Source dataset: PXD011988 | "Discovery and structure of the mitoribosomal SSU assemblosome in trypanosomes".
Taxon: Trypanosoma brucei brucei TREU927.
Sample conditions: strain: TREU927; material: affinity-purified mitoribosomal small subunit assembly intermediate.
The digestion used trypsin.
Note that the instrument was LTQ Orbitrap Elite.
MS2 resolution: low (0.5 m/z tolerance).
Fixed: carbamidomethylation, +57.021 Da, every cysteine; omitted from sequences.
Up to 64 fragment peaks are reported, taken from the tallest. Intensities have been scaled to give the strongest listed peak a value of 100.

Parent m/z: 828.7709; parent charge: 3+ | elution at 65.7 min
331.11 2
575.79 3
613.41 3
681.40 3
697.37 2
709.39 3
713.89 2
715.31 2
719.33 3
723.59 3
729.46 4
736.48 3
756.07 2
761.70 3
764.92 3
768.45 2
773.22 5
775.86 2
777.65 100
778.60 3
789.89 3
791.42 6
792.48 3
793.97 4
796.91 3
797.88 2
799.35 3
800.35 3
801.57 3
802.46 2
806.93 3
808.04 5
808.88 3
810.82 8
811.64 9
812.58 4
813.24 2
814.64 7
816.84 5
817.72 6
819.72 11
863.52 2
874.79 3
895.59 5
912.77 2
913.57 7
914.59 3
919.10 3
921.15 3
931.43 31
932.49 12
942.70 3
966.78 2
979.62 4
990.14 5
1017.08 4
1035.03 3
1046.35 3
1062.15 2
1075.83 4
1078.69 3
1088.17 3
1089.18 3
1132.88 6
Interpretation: LFSASPQSLPPVSPADVSDSLLTR
Confidence: tentative, 60%
Other candidates: another sequence or form - tentative, 40%
Assigned peaks:
  791.42 y7
  777.65 y15^2
  931.43 b9
  792.48 y7 M+1
  932.49 b9 M+1